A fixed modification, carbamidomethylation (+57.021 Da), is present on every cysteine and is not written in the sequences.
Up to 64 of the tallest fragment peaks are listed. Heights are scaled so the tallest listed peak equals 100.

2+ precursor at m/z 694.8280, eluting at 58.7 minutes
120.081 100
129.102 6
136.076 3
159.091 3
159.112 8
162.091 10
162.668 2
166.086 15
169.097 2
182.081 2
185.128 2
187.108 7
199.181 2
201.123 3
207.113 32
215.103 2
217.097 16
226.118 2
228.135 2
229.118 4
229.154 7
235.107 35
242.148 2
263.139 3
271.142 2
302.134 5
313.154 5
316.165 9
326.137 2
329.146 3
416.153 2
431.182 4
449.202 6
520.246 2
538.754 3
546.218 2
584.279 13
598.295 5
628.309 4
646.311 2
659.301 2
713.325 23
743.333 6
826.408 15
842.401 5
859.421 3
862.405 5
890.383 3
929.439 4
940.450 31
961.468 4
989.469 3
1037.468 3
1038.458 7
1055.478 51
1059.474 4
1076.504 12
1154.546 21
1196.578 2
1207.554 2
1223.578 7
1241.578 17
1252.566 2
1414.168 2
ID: FSVDNLERDFF
Match confidence: 99%
Formula: C64H89N15O20
Monoisotopic mass: 1387.6408 Da
Error: +0.4 ppm
Intensity explained: 81%
Backbone bonds with an ion: 10 of 10
Species: Homo sapiens
Measured neutral mass: 1387.641 Da
Stretches of unproven order: none
Fragment annotation: 120.081 = Imm-F, 159.112 = int SV-CO, 166.086 = y1+, 169.097 = int SV-H2O, 187.108 = int SV, 207.113 = a2+, 215.103 = int VD, 217.097 = b2-H2O+, 228.135 = int NL, 235.107 = b2+, 302.134 = int SVD, 313.154 = y2+, 316.165 = b3-H2O+, 329.146 = int VDN, 449.202 = b4+, 538.754 = b9++, 546.218 = b5-NH3+, 584.279 = y4+, 659.301 = b6-NH3+, 713.325 = y5+, 826.408 = y6+, 940.450 = y7+, 961.468 = b8+, 1037.468 = y8-H2O+, 1038.458 = y8-NH3+, 1055.478 = y8+, 1059.474 = b9-NH3+, 1076.504 = b9+, 1154.546 = y9+, 1223.578 = b10+, 1241.578 = y10+

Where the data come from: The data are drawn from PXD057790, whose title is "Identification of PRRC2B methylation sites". The biological material was derived from Homo sapiens. Recorded for this sample: strain: HEK 293T; extract: chymotrypsin digest. Enzyme: chymotrypsin. Peptides were fragmented with HCD and the spectra were recorded on Q Exactive.